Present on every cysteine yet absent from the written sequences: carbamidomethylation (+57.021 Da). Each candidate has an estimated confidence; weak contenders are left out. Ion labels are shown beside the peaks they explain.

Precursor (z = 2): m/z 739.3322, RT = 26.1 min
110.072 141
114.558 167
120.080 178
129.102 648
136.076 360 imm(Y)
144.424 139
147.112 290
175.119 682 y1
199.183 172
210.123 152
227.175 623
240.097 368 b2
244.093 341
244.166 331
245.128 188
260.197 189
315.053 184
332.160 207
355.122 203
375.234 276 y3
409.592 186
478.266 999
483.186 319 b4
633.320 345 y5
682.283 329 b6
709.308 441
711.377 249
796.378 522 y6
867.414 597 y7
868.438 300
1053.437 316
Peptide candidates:
- [-17.0265]-QQQDQAYEESLR 0.99
Chemical formula: C61H92N18O25
Theoretical neutral mass: 1476.6481 Da

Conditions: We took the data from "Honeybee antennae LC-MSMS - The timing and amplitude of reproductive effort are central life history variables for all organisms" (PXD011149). Sample species: Apis mellifera. The protein sample was treated with trypsin for digestion. Analysis was carried out on Q Exactive.